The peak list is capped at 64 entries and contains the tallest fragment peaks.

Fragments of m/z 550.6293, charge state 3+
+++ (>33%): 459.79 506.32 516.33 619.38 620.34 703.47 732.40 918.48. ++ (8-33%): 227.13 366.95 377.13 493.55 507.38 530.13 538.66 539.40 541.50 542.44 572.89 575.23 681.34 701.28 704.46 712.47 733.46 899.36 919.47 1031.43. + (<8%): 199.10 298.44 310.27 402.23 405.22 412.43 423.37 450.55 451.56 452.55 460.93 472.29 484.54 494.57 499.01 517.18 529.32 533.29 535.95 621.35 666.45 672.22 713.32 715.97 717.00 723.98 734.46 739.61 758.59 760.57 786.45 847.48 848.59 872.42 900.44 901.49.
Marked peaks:
- y3, 377.13
- y4, 506.32
- y5, 619.38
- y6, 732.40
- y7++, 402.23
- y10++, 538.66
- y13++, 712.47
- b2, 227.13
- b4, 412.43
- b5, 575.23
- b8, 847.48
- b9, 918.48
- b10, 1031.43
- b10++, 516.33
- b11++, 572.89
- y13-H2O++, 703.47
- a2, 199.10
- y6++ or b7++, 366.95
- y5 iso1, 620.34
- b9 iso1, 919.47
Best match: LIANYGTNALIETEK [near certain]
Elemental formula: C73H120N18O25; Share of listed intensity explained: 57%; Backbone bonds with an ion: 8 of 14; Precursor neutral mass: 1648.866 Da

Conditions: Organisms in this study: Bathymodiolus thermophilus and Bathymodiolus azoricus. Experimental condition: material: gill tissue. Protein cleavage by trypsin. Fragment tolerance: 0.5 m/z.